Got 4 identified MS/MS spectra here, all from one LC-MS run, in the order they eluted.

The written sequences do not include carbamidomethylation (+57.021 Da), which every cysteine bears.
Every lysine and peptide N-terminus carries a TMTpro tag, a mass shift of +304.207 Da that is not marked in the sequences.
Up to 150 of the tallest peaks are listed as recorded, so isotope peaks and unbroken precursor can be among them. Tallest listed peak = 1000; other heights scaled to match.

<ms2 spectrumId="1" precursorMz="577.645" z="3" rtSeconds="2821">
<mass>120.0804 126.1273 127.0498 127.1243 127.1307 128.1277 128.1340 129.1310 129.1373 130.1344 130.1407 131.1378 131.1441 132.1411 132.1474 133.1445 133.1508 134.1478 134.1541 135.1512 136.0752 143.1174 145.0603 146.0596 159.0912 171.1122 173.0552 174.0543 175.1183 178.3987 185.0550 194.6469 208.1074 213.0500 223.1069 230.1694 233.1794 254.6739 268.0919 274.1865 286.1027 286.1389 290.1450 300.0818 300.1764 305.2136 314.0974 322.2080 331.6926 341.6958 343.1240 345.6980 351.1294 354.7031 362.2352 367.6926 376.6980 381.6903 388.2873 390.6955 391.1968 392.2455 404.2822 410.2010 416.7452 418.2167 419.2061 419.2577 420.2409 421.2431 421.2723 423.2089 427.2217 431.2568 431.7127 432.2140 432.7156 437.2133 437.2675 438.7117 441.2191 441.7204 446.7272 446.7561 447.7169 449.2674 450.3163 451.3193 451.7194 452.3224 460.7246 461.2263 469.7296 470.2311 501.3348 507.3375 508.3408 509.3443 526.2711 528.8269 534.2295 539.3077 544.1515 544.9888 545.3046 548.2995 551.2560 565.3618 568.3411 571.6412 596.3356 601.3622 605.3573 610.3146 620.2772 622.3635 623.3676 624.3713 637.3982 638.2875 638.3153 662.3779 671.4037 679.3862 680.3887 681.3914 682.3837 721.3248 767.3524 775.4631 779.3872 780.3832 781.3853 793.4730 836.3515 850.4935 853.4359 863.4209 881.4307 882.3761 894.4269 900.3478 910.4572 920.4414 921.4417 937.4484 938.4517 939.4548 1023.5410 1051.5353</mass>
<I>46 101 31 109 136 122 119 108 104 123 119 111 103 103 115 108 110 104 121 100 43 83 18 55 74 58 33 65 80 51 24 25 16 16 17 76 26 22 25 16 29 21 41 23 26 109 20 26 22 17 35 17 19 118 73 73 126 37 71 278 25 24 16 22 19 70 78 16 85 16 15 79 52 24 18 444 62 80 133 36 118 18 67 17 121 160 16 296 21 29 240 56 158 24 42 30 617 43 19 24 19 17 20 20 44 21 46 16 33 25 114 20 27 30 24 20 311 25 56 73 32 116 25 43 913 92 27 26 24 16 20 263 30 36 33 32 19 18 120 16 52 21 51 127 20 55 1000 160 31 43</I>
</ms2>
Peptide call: GSFS(-18.01)DTGLGDGK
Conf.: 0.85
Could also be: something unlisted, probability 0.15
Peak annotations: 938.4517 (b7+), 680.3887 (y4+), 508.3408 (y2+), 623.3676 (y3+), 451.3193 (y1+), 780.3832 (b5+), 939.4548 (b7+ 13C), 449.2674 (b2+), 127.1307 (reporter), 920.4414 (b7-H2O+), 130.1344 (reporter), 128.1277 (reporter), 134.1541 (reporter), 881.4307 (b6+), 128.1340 (reporter), 130.1407 (reporter), 662.3779 (y4-H2O+), 132.1474 (reporter), 596.3356 (b3+), 131.1378 (reporter), 133.1508 (reporter), 305.2136 (whole tag), 127.1243 (reporter), 133.1445 (reporter), 129.1310 (reporter), 134.1478 (reporter), 129.1373 (reporter), 132.1411 (reporter), 131.1441 (reporter), 126.1273 (reporter), 135.1512 (reporter), 681.3914 (y4+ 13C), 143.1174 (internal-GL-CO), 362.2352 (b1+), 171.1122 (internal-GL), 910.4572 (a7+), 120.0804 (imm(F)), 509.3443 (y2+ 13C), 1051.5353 (b8+), 793.4730 (y5+), 343.1240 (internal-S(-18.01)DTG), 568.3411 (a3+), 173.0552 (internal-GD), 850.4935 (y6+), 1023.5410 (a8+), 781.3853 (b5+ 13C), 286.1027 (internal-S(-18.01)DT), 452.3224 (y1+ 13C), 605.3573 (y3-H2O+), 268.0919 (internal-S(-18.01)DT-H2O), 624.3713 (y3+ 13C), 571.6412 (precursor-H2O+++), 185.0550 (internal-S(-18.01)D), 431.2568 (b2-H2O+), 254.6739 (y2++), 331.6926 (y4-H2O++), 286.1389 (internal-LGD), 921.4417 (b7-H2O+ 13C), 416.7452 (y6-H2O++), 853.4359 (a6+), 145.0603 (internal-GD-CO), 863.4209 (b6-H2O+), 775.4631 (y5-H2O+), 421.2723 (a2+)

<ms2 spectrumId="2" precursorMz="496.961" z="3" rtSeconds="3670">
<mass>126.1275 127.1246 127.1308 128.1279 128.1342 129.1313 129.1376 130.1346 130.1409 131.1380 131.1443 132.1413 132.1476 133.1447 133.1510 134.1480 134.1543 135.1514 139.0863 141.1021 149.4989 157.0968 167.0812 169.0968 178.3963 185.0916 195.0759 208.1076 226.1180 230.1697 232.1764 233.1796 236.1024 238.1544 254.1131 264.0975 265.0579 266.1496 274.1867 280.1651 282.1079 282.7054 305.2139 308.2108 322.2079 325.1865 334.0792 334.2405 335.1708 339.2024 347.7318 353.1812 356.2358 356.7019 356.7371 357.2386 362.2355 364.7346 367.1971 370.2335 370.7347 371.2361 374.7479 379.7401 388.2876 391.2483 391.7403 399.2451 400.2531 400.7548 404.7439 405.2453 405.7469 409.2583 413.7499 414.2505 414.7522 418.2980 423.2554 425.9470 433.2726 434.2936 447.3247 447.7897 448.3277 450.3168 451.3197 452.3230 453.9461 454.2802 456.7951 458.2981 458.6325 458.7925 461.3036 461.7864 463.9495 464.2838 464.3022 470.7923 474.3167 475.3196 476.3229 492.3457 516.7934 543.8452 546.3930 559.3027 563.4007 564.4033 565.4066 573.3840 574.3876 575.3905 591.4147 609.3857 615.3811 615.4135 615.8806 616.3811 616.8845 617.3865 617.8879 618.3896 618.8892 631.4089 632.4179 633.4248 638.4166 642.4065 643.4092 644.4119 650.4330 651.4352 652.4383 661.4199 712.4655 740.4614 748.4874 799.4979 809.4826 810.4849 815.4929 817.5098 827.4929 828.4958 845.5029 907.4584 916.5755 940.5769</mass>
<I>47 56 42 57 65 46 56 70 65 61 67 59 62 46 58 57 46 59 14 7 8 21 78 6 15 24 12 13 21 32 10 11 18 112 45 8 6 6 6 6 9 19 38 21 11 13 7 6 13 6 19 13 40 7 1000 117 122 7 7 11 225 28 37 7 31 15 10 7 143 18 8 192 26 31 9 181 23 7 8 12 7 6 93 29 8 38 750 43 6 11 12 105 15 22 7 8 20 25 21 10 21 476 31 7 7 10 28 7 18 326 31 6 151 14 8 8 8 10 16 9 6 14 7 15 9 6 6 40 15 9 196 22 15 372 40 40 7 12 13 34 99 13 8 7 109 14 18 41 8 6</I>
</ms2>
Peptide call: GLVS(+79.97)PSLK
Conf.: 0.99
Peak annotations: 451.3197 (y1+), 475.3196 (b2+), 651.4352 (y3+), 564.4033 (y2+), 643.4092 (b4-H3PO4+), 574.3876 (b3+), 362.2355 (b1+), 827.4929 (b6-H3PO4+), 447.3247 (a2+), 167.0812 (internal-PS-H2O), 130.1346 (reporter), 131.1443 (reporter), 130.1409 (reporter), 128.1342 (reporter), 132.1476 (reporter), 131.1380 (reporter), 132.1413 (reporter), 135.1514 (reporter), 133.1510 (reporter), 134.1480 (reporter), 128.1279 (reporter), 127.1246 (reporter), 129.1376 (reporter), 126.1275 (reporter), 129.1313 (reporter), 134.1543 (reporter), 133.1447 (reporter), 452.3230 (y1+ 13C), 127.1308 (reporter), 907.4584 (b6-H2O+), 633.4248 (y3-H2O+), 652.4383 (y3+ 13C), 305.2139 (whole tag), 374.7479 (y4++), 565.4066 (y2+ 13C), 409.2583 (y5-H3PO4++), 476.3229 (b2+ 13C), 546.3930 (a3+), 185.0916 (internal-PS), 458.7925 (y6-H3PO4++), 644.4119 (b4-H3PO4+ 13C), 464.3022 (precursor-H3PO4+++), 157.0968 (internal-PS-CO), 282.7054 (y2++), 575.3905 (b3+ 13C), 828.4958 (b6-H3PO4+ 13C), 748.4874 (y4+), 740.4614 (b5-H3PO4+), 448.3277 (a2+ 13C), 916.5755 (y6-H3PO4+), 817.5098 (y5-H3PO4+), 265.0579 (internal-S(+79.97)P), 434.2936 (y1-NH3+), 334.2405 (a1+), 940.5769 (b7-H3PO4+)

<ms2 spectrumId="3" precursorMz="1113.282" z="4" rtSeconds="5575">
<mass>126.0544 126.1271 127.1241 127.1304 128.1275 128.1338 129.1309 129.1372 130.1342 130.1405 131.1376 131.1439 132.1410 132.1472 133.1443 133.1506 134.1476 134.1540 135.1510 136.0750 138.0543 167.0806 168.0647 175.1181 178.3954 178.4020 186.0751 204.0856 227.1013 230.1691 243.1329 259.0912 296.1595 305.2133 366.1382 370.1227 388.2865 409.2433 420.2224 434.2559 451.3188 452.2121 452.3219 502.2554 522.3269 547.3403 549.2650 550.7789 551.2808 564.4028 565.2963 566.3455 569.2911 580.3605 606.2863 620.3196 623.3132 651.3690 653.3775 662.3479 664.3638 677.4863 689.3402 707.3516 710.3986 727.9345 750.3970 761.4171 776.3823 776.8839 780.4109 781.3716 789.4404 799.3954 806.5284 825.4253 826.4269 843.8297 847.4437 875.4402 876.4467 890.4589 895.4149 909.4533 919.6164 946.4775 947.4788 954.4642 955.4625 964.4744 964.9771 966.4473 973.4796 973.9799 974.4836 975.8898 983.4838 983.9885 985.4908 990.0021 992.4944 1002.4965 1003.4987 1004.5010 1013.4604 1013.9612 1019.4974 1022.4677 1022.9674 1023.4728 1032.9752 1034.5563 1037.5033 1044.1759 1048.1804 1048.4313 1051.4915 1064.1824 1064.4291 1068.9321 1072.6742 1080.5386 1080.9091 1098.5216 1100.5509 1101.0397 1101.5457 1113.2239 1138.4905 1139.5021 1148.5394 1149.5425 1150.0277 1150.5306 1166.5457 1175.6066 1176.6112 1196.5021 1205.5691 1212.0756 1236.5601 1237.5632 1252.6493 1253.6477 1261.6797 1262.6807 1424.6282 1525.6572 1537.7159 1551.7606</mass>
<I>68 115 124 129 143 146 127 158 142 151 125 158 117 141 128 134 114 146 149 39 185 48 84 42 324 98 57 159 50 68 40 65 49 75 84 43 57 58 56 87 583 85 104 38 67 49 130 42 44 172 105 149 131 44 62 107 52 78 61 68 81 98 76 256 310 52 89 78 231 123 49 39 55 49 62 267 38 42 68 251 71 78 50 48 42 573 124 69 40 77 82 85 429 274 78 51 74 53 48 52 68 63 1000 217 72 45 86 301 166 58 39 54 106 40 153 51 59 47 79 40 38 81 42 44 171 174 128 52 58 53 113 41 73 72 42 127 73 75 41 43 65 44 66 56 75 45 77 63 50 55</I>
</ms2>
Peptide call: EGESPAAGPPPQELVEEEPSAPPTLLEEET(+79.97)EDGSDK selected as M+1
Conf.: 0.98
Peak annotations: 1003.4987 (b8+), 451.3188 (y1+), 946.4775 (b7+), 973.4796 (y15-H3PO4++), 710.3986 (y4+), 1022.4677 (y15++), 973.9799 (y15-H3PO4++ 13C), 825.4253 (y5+), 707.3516 (b4+), 875.4402 (b6+), 1004.5010 (b8+ 13C), 1100.5509 (b9+), 1022.9674 (y15++ 13C), 131.1439 (reporter), 129.1372 (reporter), 130.1405 (reporter), 566.3455 (y2+), 135.1510 (reporter), 128.1338 (reporter), 134.1540 (reporter), 128.1275 (reporter), 130.1342 (reporter), 132.1472 (reporter), 133.1506 (reporter), 549.2650 (internal-PPPQE), 127.1304 (reporter), 133.1443 (reporter), 1101.5457 (b9+ 13C), 129.1309 (reporter), 131.1376 (reporter), 947.4788 (b7+ 13C), 127.1241 (reporter), 132.1410 (reporter), 126.1271 (reporter), 134.1476 (reporter), 620.3196 (b3+), 1037.5033 (y7-H3PO4+), 565.2963 (internal-PPQEL), 452.3219 (y1+ 13C), 434.2559 (b1+), 452.2121 (internal-PPQE), 664.3638 (internal-PPQELV), 651.3690 (internal-PPTLLE), 974.4836 (y15-H3PO4++ 13C2), 1424.6282 (y10-H3PO4+), 689.3402 (b4-H2O+), 305.2133 (whole tag), 1150.0277 (y18++), 1150.5306 (y18++ 13C), 1013.4604 (y15-H2O++), 876.4467 (b6+ 13C), 954.4642 (y6+), 847.4437 (a6+), 662.3479 (internal-PPPQEL), 522.3269 (internal-PPTLL), 259.0912 (internal-EE), 653.3775 (y3+), 409.2433 (internal-PPTL), 1023.4728 (y15++ 13C2), 420.2224 (internal-PPPQ), 1551.7606 (b13+), 227.1013 (internal-EP), 1537.7159 (y11-H3PO4+), 296.1595 (internal-PPT), 985.4908 (b8-H2O+), 1013.9612 (y15-H2O++ 13C), 551.2808 (internal-PSAPPT), 1166.5457 (y8-H3PO4+), 243.1329 (internal-EL), 955.4625 (y6+ 13C), 826.4269 (y5+ 13C)

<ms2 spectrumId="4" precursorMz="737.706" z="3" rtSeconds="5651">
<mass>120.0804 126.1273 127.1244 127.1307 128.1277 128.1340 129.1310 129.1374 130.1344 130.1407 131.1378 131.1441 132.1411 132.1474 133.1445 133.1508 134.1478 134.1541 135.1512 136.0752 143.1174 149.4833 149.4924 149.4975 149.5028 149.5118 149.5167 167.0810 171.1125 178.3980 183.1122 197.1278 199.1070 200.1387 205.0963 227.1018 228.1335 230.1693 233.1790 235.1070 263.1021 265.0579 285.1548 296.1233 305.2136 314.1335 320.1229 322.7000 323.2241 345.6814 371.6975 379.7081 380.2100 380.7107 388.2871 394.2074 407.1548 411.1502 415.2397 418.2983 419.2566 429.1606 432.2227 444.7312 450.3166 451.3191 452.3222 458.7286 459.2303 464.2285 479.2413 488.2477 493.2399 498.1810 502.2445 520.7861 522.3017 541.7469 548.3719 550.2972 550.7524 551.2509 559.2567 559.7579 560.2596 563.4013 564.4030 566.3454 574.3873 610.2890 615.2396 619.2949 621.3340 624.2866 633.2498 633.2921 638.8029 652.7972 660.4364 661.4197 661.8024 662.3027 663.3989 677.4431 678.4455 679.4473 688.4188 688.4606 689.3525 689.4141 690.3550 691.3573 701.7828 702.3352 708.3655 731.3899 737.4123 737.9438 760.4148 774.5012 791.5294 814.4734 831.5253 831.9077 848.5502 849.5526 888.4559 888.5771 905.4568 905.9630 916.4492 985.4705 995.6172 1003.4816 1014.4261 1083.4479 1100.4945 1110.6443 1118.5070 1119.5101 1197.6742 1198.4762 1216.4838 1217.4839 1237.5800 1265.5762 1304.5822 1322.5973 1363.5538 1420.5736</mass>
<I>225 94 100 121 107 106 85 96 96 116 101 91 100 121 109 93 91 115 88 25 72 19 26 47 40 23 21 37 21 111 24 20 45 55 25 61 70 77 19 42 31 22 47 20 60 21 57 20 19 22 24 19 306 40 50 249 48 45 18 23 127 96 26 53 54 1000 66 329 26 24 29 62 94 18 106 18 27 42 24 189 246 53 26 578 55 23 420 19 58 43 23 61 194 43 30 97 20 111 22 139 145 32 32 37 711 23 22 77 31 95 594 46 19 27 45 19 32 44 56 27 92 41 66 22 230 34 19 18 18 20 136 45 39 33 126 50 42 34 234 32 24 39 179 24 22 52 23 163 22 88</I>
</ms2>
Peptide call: NMAS(+79.97)PESDFGINLK
Conf.: 0.99
Peak annotations: 451.3191 (y1+), 678.4455 (y3+), 690.3550 (b4-H3PO4+), 564.4030 (y2+), 1118.5070 (b8-H3PO4+), 848.5502 (y5+), 120.0804 (imm(F)), 621.3340 (b3+), 550.2972 (b2+), 1216.4838 (b8+), 1322.5973 (b10-H3PO4+), 661.4197 (y3-NH3+), 916.4492 (b6-H3PO4+), 419.2566 (b1+), 1014.4261 (b6+), 127.1307 (reporter), 132.1474 (reporter), 130.1407 (reporter), 134.1541 (reporter), 133.1445 (reporter), 128.1277 (reporter), 128.1340 (reporter), 131.1378 (reporter), 127.1244 (reporter), 132.1411 (reporter), 130.1344 (reporter), 429.1606 (internal-PESD), 129.1374 (reporter), 126.1273 (reporter), 133.1508 (reporter), 791.5294 (y4+), 131.1441 (reporter), 134.1478 (reporter), 1420.5736 (b10+), 135.1512 (reporter), 129.1310 (reporter), 143.1174 (internal-GI-CO), 228.1335 (internal-IN), 452.3222 (y1+ 13C), 831.5253 (y5-NH3+), 227.1018 (internal-PE), 305.2136 (whole tag), 320.1229 (internal-DFG), 200.1387 (internal-IN-CO), 1265.5762 (b9-H3PO4+), 1083.4479 (b7-H2O+), 407.1548 (internal-SDFG), 285.1548 (internal-GIN), 691.3573 (b4-H3PO4+ 13C), 199.1070 (internal-PE-CO), 235.1070 (internal-DF-CO), 1198.4762 (b8-H2O+), 995.6172 (y6+), 1110.6443 (y7+), 849.5526 (y5+ 13C), 1003.4816 (b7-H3PO4+), 1119.5101 (b8-H3PO4+ 13C), 263.1021 (internal-DF), 633.2498 (internal-PESDFG), 774.5012 (y4-NH3+), 522.3017 (a2+), 432.2227 (internal-FGIN), 205.0963 (internal-FG), 1217.4839 (b8+ 13C), 1197.6742 (y8+), 679.4473 (y3+ 13C), 1363.5538 (b9+), 265.0579 (internal-S(+79.97)P), 660.4364 (y3-H2O+), 314.1335 (internal-PES), 171.1125 (internal-GI), 296.1233 (internal-PES-H2O)

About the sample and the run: Species: Homo sapiens. Urea lysis, reduction/alkylation, LysC/trypsin digestion, TMTpro-18plex labelling, Fe-NTA phosphopeptide enrichment (mini-phos), StageTip desalting; nanoLC on Accucore C18 column, Orbitrap Fusion Lumos with FAIMSpro, high-resolution MS2. Recorded for this sample: extract: phosphopeptide enrichment (Fe-NTA). The digesting enzyme was trypsin. These are HCD spectra acquired on Orbitrap Fusion Lumos.